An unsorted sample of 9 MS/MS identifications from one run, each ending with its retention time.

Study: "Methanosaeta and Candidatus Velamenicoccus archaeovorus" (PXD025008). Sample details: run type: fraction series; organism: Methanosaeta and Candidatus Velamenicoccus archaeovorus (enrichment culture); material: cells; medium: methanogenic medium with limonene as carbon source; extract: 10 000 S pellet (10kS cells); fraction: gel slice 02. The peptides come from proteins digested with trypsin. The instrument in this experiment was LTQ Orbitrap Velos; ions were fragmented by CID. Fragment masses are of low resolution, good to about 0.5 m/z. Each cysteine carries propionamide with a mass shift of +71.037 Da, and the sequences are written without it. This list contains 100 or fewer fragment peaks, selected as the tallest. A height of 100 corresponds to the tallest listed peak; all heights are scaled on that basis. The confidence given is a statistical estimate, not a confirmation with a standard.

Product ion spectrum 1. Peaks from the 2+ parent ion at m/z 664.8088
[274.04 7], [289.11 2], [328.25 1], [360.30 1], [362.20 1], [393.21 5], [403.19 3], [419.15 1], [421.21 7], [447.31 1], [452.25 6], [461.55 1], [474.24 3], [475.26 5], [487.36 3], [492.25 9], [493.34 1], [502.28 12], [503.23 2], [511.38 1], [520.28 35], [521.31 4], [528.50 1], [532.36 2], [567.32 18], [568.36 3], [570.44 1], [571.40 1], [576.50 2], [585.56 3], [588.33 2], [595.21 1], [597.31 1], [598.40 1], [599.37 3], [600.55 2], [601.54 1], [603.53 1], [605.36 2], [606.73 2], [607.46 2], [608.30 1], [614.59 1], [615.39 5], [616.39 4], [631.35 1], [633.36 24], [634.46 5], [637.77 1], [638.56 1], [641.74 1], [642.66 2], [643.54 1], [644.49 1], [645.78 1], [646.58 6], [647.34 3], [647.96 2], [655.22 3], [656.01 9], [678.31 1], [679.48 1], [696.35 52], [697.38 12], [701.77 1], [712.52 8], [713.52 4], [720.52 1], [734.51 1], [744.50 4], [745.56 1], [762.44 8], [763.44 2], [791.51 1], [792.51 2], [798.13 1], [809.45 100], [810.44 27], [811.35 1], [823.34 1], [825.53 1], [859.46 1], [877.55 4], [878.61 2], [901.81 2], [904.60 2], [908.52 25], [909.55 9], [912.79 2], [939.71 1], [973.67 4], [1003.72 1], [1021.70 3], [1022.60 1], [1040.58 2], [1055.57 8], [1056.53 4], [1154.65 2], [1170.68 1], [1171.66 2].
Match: TGDFVIEDYNR
Confidence in the match: 0.99
Annotation:
b3	274.04
a4	393.21
b4-H2O	403.19
b4	421.21
y3	452.25
a5	492.25
b5-H2O	502.28
b5-H2O isotope	503.23
b5	520.28
b5 isotope	521.31
y4	567.32
y4 isotope	568.36
b6-H2O	615.39
b6	633.36
b6 isotope	634.46
prec-H2O++	656.01
y5	696.35
y5 isotope	697.38
b7-H2O	744.50
b7-H2O isotope	745.56
b7	762.44
b7 isotope	763.44
y6	809.45
y6 isotope	810.44
b8	877.55
b8 isotope	878.61
y7	908.52
y7 isotope	909.55
b9	1040.58
y8	1055.57
y8 isotope	1056.53
RT: 44.2 min

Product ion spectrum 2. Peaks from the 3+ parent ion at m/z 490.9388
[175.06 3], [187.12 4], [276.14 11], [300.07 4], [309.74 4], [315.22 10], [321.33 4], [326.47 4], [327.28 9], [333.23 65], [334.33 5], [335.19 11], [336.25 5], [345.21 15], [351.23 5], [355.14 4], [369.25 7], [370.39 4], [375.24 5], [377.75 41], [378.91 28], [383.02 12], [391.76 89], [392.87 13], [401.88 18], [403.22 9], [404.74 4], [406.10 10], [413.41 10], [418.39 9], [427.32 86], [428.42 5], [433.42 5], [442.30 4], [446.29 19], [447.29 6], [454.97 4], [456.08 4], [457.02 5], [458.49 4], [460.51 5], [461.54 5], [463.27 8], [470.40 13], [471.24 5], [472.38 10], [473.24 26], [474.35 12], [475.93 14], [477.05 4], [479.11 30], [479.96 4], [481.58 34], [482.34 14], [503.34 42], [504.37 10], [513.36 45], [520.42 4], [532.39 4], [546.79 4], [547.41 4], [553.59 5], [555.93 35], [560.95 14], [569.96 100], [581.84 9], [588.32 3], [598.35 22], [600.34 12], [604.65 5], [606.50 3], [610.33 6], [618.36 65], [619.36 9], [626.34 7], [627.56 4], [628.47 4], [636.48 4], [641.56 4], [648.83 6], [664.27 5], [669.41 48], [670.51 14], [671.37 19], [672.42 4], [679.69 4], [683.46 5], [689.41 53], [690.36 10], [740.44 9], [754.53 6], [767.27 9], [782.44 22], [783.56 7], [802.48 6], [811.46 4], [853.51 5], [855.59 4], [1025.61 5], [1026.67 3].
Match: VRQGEVIADGIGTR
Confidence in the match: 0.99
Annotation:
y1	175.06
y2	276.14
y3-H2O	315.22
y3	333.23
b6++	335.19
y7++	345.21
b7++	391.76
y8++	401.88
b8-H2O++	418.39
b8++	427.32
y4	446.29
y4 isotope	447.29
b9-H2O++	475.93
y5	503.34
y5 isotope	504.37
b10++	513.36
b11-H2O++	560.95
b11++	569.96
b12++	598.35
y6-H2O	600.34
y6	618.36
y6 isotope	619.36
b6	669.41
b6 isotope	670.51
y7-H2O	671.37
y7-H2O isotope	672.42
y7	689.41
y7 isotope	690.36
b7	782.44
b7 isotope	783.56
y8	802.48
b8	853.51
b10	1025.61
b10 isotope	1026.67
RT: 28.0 min

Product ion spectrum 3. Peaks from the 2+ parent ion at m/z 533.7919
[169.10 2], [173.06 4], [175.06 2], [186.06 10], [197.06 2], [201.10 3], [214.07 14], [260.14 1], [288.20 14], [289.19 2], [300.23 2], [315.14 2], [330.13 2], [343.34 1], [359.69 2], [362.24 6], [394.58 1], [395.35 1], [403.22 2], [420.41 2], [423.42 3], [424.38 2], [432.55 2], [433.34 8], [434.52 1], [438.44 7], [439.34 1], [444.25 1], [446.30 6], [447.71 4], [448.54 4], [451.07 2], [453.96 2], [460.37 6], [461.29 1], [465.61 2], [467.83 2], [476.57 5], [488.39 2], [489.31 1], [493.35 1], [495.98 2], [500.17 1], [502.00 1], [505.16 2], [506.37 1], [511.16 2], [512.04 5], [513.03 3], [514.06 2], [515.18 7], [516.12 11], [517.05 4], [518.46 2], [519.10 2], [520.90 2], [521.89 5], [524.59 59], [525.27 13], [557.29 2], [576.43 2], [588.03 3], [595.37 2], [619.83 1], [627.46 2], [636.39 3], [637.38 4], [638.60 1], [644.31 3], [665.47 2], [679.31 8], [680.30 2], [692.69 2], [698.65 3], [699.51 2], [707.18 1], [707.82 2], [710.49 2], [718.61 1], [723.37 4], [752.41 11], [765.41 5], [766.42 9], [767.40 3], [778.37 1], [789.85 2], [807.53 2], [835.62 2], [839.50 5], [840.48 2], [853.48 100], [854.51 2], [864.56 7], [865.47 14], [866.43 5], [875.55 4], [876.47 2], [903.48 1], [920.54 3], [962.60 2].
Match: NVTSELYLK
Confidence in the match: 0.99
Annotation:
a2	186.06
b2	214.07
y3	423.42
prec-H2O++	524.59
b6	644.31
y5	665.47
y6	752.41
y7	853.48
y7 isotope	854.51
b8	920.54
RT: 37.2 min

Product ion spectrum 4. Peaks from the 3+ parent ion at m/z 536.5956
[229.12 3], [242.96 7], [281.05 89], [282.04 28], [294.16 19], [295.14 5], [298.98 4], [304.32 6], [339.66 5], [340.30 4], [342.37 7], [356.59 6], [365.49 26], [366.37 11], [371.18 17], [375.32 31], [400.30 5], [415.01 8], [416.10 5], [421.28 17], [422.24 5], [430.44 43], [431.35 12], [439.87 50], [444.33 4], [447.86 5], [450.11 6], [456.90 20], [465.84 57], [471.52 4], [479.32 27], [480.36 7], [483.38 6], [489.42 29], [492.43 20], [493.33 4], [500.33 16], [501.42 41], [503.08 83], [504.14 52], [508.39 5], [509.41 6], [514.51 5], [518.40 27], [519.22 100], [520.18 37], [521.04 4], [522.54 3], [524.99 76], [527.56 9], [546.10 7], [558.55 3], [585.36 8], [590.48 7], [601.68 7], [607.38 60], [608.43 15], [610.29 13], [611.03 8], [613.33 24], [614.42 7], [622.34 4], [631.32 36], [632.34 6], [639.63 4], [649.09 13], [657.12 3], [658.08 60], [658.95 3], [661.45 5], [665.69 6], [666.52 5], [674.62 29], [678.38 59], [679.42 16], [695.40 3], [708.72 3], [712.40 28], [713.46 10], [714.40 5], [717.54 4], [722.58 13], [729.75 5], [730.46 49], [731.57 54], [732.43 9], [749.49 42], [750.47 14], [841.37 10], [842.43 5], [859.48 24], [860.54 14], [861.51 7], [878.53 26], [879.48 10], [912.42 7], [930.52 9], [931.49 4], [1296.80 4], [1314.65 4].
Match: EMQELVEAAQNAFK
Confidence in the match: 0.99
Annotation:
y2	294.16
y5++	304.32
b3-H2O	371.18
y7++	375.32
b7-H2O++	421.28
b7++	430.44
y8++	439.87
b8-H2O++	456.90
b8++	465.84
y4	479.32
y9++	489.42
b9-H2O++	492.43
b4-H2O	500.33
b9++	501.42
b4	518.40
y10++	546.10
y5	607.38
y5 isotope	608.43
y11++	610.29
b5-H2O or b11-H2O++	613.33
b11++	622.34
b5	631.32
b5 isotope	632.34
b12-H2O++	649.09
b12++	658.08
y6-NH3	661.45
y12++	674.62
y6	678.38
y6 isotope	679.42
b6-H2O	712.40
b6-H2O isotope	713.46
b13-H2O++	722.58
b6	730.46
b13++	731.57
y7	749.49
y7 isotope	750.47
b7	859.48
b7 isotope	860.54
y8	878.53
y8 isotope	879.48
b8	930.52
b8 isotope	931.49
b12	1314.65
RT: 67.0 min

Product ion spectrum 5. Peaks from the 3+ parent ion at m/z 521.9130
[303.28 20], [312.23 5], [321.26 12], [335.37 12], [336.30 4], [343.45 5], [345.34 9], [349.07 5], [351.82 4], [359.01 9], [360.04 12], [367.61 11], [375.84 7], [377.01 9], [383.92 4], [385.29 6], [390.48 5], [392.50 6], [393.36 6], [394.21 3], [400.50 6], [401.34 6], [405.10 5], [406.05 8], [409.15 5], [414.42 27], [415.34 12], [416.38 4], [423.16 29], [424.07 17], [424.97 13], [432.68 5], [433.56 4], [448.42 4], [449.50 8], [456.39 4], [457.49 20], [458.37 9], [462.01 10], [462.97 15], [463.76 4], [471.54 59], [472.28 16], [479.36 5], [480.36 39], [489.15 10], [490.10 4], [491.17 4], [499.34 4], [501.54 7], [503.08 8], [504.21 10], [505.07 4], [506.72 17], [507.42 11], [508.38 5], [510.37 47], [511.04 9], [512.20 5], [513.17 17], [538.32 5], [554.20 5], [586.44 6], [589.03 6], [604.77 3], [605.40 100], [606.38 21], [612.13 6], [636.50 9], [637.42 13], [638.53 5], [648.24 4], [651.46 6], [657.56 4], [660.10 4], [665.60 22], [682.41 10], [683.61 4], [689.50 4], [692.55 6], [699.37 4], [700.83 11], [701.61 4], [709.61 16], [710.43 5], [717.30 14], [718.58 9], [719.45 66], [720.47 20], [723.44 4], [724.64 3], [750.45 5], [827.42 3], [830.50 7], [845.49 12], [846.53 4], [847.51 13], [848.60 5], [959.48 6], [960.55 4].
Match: YSHTPMQNPDFVK
Confidence in the match: 0.99
Annotation:
y5++	303.28
b7-H2O++	414.42
b7++	423.16
b8-H2O++	471.54
b8++	480.36
b4	489.15
y5	605.40
y5 isotope	606.38
b12++	709.61
b6	717.30
y6	719.45
y6 isotope	720.47
b7	845.49
b7 isotope	846.53
y7	847.51
y7 isotope	848.60
b8	959.48
b8 isotope	960.55
RT: 29.7 min

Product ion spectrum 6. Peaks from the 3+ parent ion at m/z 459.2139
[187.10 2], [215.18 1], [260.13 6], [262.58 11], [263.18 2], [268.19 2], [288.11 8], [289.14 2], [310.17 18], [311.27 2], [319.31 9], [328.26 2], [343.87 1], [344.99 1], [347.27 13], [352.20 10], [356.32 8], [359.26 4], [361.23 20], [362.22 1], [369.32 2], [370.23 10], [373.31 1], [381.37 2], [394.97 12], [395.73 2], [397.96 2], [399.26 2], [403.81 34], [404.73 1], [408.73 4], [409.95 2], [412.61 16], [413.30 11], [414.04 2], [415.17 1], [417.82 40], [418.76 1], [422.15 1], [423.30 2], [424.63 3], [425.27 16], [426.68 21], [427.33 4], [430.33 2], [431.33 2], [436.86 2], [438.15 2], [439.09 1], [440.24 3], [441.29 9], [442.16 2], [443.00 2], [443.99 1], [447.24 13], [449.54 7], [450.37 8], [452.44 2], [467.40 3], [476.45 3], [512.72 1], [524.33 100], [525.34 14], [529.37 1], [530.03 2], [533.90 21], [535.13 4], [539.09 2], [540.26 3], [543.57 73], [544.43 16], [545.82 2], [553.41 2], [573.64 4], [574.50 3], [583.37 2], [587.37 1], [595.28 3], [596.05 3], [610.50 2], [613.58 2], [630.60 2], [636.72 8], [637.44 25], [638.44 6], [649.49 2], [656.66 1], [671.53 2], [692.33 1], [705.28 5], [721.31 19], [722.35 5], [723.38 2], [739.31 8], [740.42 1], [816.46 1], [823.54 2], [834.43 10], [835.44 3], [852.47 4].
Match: EGHNDWLVDYK
Confidence in the match: 0.99
Annotation:
y2	310.17
y5++	319.31
b6-H2O++	361.23
b6++	370.23
y6++	412.61
b7-H2O++	417.82
y3	425.27
b7++	426.68
b4	438.15
b8++	476.45
y4	524.33
y4 isotope	525.34
b9++	533.90
y5	637.44
y5 isotope	638.44
b6-H2O	721.31
b6	739.31
b6 isotope	740.42
b7-H2O	834.43
b7-H2O isotope	835.44
b7	852.47
RT: 42.4 min

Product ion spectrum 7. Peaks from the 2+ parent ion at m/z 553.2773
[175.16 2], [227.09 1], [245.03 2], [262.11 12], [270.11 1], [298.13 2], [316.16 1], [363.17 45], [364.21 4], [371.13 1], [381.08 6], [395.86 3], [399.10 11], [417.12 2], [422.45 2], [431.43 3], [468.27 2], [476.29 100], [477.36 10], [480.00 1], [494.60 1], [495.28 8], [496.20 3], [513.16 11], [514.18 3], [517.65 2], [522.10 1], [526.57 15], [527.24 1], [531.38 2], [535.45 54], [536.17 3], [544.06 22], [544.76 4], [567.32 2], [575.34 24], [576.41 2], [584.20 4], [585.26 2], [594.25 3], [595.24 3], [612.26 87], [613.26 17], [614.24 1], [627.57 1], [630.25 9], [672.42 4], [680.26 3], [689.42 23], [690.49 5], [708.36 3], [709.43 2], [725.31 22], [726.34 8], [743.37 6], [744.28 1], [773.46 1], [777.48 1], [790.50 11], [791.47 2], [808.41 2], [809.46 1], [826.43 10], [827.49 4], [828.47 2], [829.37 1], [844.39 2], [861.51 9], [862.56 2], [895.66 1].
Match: EDATNVLTSR
Confidence in the match: 0.99
Annotation:
y2	262.11
y3	363.17
y3 isotope	364.21
y7++	395.86
b4-H2O	399.10
b4	417.12
y8++	431.43
y4	476.29
y4 isotope	477.36
b5-H2O	513.16
prec-H2O++	544.06
y5	575.34
y5 isotope	576.41
b6-H2O	612.26
b6	630.25
y6-NH3	672.42
y6	689.42
y6 isotope	690.49
b7-H2O	725.31
b7	743.37
b7 isotope	744.28
y7	790.50
y7 isotope	791.47
b8-H2O	826.43
y8	861.51
y8 isotope	862.56
RT: 30.5 min

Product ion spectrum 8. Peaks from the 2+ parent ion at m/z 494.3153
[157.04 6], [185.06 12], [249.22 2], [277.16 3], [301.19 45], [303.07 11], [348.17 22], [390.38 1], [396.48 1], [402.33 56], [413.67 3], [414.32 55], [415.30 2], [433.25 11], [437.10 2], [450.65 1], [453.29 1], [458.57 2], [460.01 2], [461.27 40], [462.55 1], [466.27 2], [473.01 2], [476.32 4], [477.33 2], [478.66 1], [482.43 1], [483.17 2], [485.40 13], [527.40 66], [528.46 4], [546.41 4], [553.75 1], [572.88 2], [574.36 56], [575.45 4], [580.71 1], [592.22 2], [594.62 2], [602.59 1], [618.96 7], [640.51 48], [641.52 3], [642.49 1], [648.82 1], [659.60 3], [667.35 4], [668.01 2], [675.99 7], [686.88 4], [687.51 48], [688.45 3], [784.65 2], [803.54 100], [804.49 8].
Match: ALYLILPGK
Confidence in the match: 0.99
Annotation:
a2	157.04
b2	185.06
y3	301.19
b3	348.17
y7++	402.33
y4	414.32
y4 isotope	415.30
a4	433.25
b4	461.27
prec-H2O++	485.40
y5	527.40
y5 isotope	528.46
a5	546.41
b5	574.36
b5 isotope	575.45
y6	640.51
y6 isotope	641.52
b6	687.51
b6 isotope	688.45
y7	803.54
y7 isotope	804.49
RT: 54.0 min

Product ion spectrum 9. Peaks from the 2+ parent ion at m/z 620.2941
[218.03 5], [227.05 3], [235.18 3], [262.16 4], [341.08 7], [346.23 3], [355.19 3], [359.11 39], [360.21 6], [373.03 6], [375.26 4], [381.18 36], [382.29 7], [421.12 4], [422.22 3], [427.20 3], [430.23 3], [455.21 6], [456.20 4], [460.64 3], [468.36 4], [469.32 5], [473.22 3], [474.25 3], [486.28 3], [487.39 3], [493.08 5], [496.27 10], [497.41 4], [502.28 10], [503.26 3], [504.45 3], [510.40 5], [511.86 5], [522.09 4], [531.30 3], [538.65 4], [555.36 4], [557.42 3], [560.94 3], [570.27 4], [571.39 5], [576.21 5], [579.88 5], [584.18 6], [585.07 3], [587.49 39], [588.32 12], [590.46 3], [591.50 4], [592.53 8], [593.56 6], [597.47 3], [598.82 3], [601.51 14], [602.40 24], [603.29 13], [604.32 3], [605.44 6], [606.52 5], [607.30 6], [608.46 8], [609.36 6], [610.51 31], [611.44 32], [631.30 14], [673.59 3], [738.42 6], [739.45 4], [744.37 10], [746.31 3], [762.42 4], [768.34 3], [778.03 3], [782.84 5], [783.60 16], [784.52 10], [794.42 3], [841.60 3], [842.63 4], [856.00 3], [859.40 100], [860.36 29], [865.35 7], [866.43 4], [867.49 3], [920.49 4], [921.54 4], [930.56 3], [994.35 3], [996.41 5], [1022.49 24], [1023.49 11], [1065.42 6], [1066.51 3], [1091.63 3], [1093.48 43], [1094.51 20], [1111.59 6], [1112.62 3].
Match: SREEEIDYAK
Confidence in the match: 0.99
Annotation:
b2-NH3	227.05
b3-H2O	355.19
y3	381.18
y3 isotope	382.29
a4	474.25
y4	496.27
y4 isotope	497.41
b4	502.28
b4 isotope	503.26
prec-H2O++	611.44
b5	631.30
y6	738.42
b6	744.37
b7	859.40
b7 isotope	860.36
y8	996.41
b8	1022.49
b8 isotope	1023.49
b9	1093.48
b9 isotope	1094.51
RT: 18.3 min